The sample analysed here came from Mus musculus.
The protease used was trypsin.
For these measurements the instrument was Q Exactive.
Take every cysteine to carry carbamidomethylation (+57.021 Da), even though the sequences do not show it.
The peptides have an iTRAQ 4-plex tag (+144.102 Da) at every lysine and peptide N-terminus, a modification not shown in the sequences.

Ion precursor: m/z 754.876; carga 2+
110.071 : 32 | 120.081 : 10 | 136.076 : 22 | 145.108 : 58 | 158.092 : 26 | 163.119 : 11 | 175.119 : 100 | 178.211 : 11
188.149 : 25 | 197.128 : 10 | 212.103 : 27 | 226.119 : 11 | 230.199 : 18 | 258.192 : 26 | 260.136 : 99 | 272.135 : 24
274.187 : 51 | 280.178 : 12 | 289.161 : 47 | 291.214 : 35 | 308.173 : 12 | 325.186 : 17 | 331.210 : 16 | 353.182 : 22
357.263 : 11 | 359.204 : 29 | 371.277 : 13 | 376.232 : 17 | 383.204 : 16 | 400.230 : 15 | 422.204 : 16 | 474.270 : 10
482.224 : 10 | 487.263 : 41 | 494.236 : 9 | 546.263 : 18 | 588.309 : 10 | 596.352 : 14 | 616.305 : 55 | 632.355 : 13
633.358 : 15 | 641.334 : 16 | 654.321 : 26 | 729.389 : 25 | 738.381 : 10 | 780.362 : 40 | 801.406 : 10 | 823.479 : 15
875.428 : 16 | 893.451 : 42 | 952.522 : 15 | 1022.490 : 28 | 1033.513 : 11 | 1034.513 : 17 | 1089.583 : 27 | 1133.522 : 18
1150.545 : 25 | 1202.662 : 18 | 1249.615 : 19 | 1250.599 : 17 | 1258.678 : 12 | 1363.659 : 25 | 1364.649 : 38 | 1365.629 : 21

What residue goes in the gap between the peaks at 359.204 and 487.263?
They sit 128.059 apart, and that matches glutamine (Q) (residue mass 128.059).

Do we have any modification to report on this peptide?
No, none to report.

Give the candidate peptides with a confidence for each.
DVQELYAAGENR (confident, 99%)

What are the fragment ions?
175.119 is y(1) | 260.136 is b(1) | 145.108 is whole tag | 616.305 is b(4) | 289.161 is y(2) | 893.451 is y(8) | 487.263 is b(3) | 780.362 is y(7) | 359.204 is b(2) | 1022.490 is y(9) | 158.092 is y(1)-NH3 | 1150.545 is y(10) | 729.389 is b(5) | 272.135 is y(2)-NH3 | 136.076 is imm. Y | 1249.615 is y(11) | 1133.522 is y(10)-NH3 | 546.263 is y(5) | 875.428 is b(6)-NH3 | 331.210 is a(2) | 588.309 is a(4)

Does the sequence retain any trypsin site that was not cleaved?
It has none.

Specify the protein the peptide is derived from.
Annexin A11 (Anxa11, P97384), residues 358 to 369.